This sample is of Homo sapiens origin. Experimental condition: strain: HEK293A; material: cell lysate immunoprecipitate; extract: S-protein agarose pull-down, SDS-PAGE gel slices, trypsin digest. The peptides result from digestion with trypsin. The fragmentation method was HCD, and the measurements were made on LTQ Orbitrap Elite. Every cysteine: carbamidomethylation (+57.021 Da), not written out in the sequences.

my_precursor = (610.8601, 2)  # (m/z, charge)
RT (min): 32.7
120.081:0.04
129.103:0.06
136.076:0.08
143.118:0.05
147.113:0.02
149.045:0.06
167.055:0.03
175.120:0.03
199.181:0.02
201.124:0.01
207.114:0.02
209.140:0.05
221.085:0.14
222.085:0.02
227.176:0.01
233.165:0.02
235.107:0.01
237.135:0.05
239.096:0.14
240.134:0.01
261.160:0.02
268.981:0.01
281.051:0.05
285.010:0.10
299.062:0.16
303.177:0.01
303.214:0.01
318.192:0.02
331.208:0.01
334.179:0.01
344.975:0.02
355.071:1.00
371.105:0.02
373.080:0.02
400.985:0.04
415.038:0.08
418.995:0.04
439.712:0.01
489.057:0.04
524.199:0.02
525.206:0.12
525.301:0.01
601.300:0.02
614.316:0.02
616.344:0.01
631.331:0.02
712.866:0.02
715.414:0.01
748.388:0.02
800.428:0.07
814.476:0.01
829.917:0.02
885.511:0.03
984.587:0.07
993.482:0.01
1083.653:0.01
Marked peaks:
y1 +R 175.120
y3 +VG 331.208
y6 +LGD 616.344
y7 +V 715.414
y8 +V 814.476
y9 +A 885.511
y10 +V 984.587
y11 +V 1083.653
b2 +HV 237.135
b3-H2O 318.192
a2 209.140
Call: HVVAVVLGDVGR
Confidence: 90%
Modified residues: none
Chemical formula: C54H93N17O15
Intensity explained: 10%
Protein: Chitobiosyldiphosphodolichol beta-mannosyltransferase (ALG1, Q9BT22)
Organism: Homo sapiens
Measured neutral mass: 1219.706 Da
Residues whose order the peaks leave open: L7-D9, V10-G11